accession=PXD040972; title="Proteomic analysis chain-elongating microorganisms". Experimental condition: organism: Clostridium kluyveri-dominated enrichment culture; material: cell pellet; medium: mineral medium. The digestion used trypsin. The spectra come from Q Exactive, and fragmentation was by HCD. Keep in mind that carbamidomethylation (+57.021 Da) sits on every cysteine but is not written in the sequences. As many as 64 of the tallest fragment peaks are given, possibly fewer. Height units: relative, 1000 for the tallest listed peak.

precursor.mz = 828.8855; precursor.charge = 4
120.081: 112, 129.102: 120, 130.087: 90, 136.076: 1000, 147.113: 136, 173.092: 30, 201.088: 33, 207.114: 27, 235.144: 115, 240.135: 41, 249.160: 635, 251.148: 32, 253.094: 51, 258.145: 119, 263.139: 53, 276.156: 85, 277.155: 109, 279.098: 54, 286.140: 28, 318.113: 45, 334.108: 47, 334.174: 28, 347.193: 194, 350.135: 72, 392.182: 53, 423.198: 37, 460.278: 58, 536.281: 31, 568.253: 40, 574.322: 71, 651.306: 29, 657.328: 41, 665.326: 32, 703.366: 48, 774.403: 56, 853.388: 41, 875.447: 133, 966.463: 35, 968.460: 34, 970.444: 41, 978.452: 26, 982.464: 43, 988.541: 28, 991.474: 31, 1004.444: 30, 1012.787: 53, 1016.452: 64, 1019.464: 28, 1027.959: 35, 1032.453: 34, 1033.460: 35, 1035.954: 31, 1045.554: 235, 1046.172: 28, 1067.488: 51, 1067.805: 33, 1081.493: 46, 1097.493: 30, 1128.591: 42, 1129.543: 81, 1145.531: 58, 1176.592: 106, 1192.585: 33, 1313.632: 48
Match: IYDAM(+15.99)LHDGLIDSFNN(+0.98)YHMGITAENIAEK [weak]; else IYDAM(+15.99)LHDGLIDSFN(+0.98)NYHMGITAENIAEK [weak]
Observed mass: 3311.513 Da
Fragment ions, assuming the first: [(147.113, "y_1"), (276.156, "y_2"), (347.193, "y_3"), (460.278, "y_4"), (574.322, "y_5"), (703.366, "y_6"), (774.403, "y_7"), (875.447, "y_8"), (988.541, "y_9"), (1045.554, "y_10"), (1176.592, "y_11"), (657.328, "y_12 2+"), (853.388, "y_15 2+"), (970.444, "y_17 2+"), (1027.959, "y_18 2+"), (1012.787, "y_27 3+"), (277.155, "b_2"), (392.182, "b_3"), (1032.453, "b_9"), (1145.531, "b_10"), (129.102, "y_1-H2O"), (130.087, "y_1-NH3"), (258.145, "y_2-H2O"), (249.160, "a_2"), (173.092, "int TA"), (201.088, "int AE"), (251.148, "int LH"), (253.094, "int HD"), (279.098, "int YD"), (286.140, "int DGL"), (334.108, "int DAM(+15.99)"), (350.135, "int YDA"), (423.198, "int LHDG"), (120.081, "immonium F"), (136.076, "immonium Y"), (1033.460, "b_9 M+1")]